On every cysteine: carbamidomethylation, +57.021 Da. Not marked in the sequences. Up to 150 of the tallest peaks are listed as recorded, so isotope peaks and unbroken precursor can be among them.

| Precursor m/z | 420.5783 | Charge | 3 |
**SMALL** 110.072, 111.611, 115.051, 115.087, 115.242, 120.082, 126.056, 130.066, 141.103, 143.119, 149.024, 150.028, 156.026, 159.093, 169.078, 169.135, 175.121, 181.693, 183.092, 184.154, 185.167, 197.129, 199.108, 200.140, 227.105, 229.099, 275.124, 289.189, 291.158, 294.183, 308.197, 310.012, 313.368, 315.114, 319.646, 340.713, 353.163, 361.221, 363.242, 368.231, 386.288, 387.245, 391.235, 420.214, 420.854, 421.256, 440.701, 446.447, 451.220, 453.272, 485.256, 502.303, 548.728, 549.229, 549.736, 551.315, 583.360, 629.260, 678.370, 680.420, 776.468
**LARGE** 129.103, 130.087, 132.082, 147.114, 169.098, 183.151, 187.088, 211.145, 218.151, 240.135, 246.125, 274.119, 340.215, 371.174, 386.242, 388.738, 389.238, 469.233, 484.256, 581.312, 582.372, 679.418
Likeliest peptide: SWPIPPPVPAAK [99%]
Modifications: none; Formula: C62H94N14O14; Calculated mass: 1258.7074 Da; Mass error: +4.5 ppm; Intensity explained: 74%; Backbone bonds with an ion: 9 of 11; From protein: C2 domain-containing protein 2 (C2CD2, Q9Y426); Location: 392-403; Organism: Homo sapiens
Assignments: [(129.103, "y1-18"), (130.087, "y1-17"), (141.103, "internal PA-28"), (147.114, "y1"), (159.093, "Imm-W"), (169.098, "internal PA"), (169.135, "internal PV-28"), (183.151, "internal PI-28"), (184.154, "internal PI-28 isotope"), (197.129, "internal PV"), (200.140, "y2-18"), (211.145, "internal PI"), (218.151, "y2"), (240.135, "internal PAA"), (246.125, "a2"), (274.119, "b2"), (275.124, "b2 isotope"), (289.189, "y3"), (294.183, "internal PPV"), (308.197, "internal PIP"), (340.215, "y7^2+"), (340.713, "y7^2+ isotope"), (353.163, "b3-18"), (368.231, "y4-18"), (371.174, "b3"), (386.242, "y4"), (387.245, "y4 isotope"), (388.738, "y8^2+"), (389.238, "y8^2+ isotope"), (391.235, "internal PPPV"), (484.256, "b4"), (485.256, "b4 isotope"), (502.303, "internal PIPPP"), (581.312, "b5"), (582.372, "y6"), (678.370, "b6"), (679.418, "y7"), (680.420, "y7 isotope"), (776.468, "y8")]

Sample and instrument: Species of origin: Homo sapiens. Digestion: trypsin. Precursors were fragmented using HCD.